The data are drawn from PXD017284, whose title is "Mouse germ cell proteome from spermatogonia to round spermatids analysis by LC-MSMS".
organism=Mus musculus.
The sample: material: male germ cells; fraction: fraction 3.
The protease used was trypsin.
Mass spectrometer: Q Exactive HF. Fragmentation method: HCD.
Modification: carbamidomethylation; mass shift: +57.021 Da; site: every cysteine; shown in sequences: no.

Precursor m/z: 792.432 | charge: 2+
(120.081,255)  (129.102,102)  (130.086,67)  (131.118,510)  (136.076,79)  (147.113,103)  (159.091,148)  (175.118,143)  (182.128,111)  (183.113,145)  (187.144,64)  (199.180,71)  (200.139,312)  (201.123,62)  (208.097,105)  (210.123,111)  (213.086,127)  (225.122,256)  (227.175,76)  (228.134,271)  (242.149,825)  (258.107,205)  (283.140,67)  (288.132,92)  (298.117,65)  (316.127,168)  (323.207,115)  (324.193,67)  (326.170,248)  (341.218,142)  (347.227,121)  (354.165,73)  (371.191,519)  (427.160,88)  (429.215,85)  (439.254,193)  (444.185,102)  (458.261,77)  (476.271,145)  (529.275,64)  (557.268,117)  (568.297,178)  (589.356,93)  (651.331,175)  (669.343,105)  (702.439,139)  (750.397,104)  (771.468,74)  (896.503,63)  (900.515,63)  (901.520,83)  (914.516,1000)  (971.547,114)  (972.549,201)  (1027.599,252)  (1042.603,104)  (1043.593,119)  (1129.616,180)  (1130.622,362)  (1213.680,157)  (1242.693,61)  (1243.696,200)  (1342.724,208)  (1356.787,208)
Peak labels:
147.113	y1
347.227	y3
476.271	y4
589.356	y5
702.439	y6
914.516	y8
1027.599	y9
1213.680	y10
1342.724	y11
242.149	b2
371.191	b3
557.268	b4
129.102	y1-H2O
130.086	y1-NH3
458.261	y4-H2O
896.503	y8-H2O
225.122	b2-NH3
354.165	b3-NH3
529.275	a4
183.113	int. TV-H2O
199.180	int. LL-CO
201.123	int. TV
213.086	int. PD
227.175	int. LL
258.107	int. QE
288.132	int. EW-CO
298.117	int. EW-H2O
316.127	int. EW
326.170	int. LPD
429.215	int. EWL
439.254	int. LPDL
444.185	int. QEW
568.297	int. PDLLE
669.343	int. PDLLET
159.091	Imm-W
Candidate: LQEWLPDLLETVK (prob. 99%)
Modified residues: none
Formula: C74H118N16O22
Intensity explained: 59%
Bonds covered: 9 of 12
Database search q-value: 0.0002
Protein match: Conserved oligomeric Golgi complex subunit 2 (Cog2, Q921L5)
Protein positions: 515-527
Precursor neutral mass: 1582.849 Da
Residues the ladder does not order: L1-Q2, P6-D7, T11-V12
Likely co-fragmented peptide: QVLLSAAEAAEVILR, charge 2, m/z 791.96; its peaks: y1 175.118, b2 228.134, b3 341.218, y7 771.468, y8 900.515, y9 971.547, y11 1129.616